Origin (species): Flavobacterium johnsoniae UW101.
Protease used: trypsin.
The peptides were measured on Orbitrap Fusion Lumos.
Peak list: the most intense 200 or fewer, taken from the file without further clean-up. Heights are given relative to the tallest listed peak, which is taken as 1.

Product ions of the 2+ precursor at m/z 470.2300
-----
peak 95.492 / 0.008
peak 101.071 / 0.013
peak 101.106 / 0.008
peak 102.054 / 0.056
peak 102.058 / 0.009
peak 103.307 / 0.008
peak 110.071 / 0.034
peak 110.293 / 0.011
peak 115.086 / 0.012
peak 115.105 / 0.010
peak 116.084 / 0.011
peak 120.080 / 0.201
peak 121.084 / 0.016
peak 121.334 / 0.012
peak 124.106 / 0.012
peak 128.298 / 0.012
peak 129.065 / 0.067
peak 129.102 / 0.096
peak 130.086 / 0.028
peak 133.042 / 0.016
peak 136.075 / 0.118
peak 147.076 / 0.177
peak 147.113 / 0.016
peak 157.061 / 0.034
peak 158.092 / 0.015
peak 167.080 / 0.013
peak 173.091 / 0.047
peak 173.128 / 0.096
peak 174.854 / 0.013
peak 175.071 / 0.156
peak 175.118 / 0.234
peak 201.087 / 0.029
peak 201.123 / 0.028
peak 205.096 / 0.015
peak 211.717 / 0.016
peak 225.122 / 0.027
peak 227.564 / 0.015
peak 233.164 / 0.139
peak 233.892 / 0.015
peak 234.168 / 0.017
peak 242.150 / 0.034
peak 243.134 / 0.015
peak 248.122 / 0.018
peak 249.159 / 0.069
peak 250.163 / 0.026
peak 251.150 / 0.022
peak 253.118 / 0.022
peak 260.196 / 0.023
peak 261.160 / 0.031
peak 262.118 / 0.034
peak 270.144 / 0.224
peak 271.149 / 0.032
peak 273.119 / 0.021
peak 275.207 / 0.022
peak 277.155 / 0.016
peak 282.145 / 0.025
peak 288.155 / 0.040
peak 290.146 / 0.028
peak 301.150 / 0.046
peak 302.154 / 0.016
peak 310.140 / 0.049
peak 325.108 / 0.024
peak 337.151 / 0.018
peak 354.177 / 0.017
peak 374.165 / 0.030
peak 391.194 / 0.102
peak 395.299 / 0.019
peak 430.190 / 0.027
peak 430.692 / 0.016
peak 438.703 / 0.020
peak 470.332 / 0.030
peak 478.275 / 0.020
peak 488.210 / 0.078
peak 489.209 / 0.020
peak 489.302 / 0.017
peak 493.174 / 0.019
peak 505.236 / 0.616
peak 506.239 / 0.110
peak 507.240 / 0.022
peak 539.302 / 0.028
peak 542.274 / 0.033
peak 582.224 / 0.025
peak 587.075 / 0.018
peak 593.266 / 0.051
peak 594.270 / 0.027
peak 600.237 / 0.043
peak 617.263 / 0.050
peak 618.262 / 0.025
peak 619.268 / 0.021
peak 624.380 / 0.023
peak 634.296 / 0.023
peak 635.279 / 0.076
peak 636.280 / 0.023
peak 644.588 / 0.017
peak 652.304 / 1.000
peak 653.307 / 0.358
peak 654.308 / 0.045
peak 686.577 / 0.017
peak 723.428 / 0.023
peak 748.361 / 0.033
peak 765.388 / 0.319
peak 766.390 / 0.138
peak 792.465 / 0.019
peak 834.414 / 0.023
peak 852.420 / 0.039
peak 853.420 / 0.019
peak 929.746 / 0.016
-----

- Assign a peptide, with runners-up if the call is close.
  SSLFNTDR, probability 0.99

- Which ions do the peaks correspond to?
  imm. F	120.080
imm. F isotope	121.084
a2	147.076
b2-H2O	157.061
y1-NH3	158.092
int. SL-CO	173.128
b2	175.071
y1	175.118
int. SL	201.123
int. LF-CO	233.164
int. LF-CO isotope	234.168
y4++	253.118
int. LF	261.160
int. FN	262.118
b3-H2O	270.144
b3-H2O isotope	271.149
y2-NH3	273.119
b3	288.155
y2	290.146
y3-NH3	374.165
y3	391.194
y4-NH3	488.210
y4-NH3 isotope	489.209
y4	505.236
y4 isotope	506.239
y4 2nd isotope	507.240
y5-H2O	634.296
y5-NH3	635.279
y5-NH3 isotope	636.280
y5	652.304
y5 isotope	653.307
y5 2nd isotope	654.308
y6-NH3	748.361
y6	765.388
y6 isotope	766.390
y7-H2O	834.414
y7	852.420
y7 isotope	853.420